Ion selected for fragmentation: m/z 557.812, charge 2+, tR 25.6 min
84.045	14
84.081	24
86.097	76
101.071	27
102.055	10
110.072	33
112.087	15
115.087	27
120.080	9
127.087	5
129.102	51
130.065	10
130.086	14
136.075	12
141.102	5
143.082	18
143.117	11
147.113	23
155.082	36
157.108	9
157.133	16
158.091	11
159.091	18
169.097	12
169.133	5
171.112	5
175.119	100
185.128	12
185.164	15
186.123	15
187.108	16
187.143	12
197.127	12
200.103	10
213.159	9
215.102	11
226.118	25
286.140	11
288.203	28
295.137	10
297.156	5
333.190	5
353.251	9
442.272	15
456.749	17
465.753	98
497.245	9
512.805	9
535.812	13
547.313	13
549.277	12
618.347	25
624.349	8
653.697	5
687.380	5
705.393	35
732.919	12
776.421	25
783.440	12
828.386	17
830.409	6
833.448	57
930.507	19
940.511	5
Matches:
1) LAPGASASATLR, 0.99
PTMs: none
Elemental formula: C47H83N15O16
Matched intensity: 55%
Protein: DUF4232 domain-containing protein (FRAAL4936, Q0RG12)
Residues: 61-72
Taxon: Frankia alni
Neutral mass: 1113.609 Da
Matched peaks: 86.10 imm L/I, 112.09 imm R-NH3, 127.09 PG-CO internal, 141.10 AP-CO internal, 155.08 PG internal, 157.11 y1-H2O, 157.13 a2, 158.09 y1-NH3, 169.10 AP internal, 175.12 y1, 185.13 b2, 226.12 APG internal, 288.20 y2, 297.16 APGA internal, 442.27 y4-H2O, 456.75 y10-H2O 2+, 465.75 y10 2+, 547.31 y5, 618.35 y6, 687.38 y7-H2O, 705.39 y7, 776.42 y8, 833.45 y9, 930.51 y10, 940.51 b11

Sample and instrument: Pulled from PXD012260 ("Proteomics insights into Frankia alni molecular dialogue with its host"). The sample originates from Frankia alni ACN14a. Recorded for this sample: strain: ACN14a. Peptides were generated by digestion with trypsin. Instrument = Q Exactive.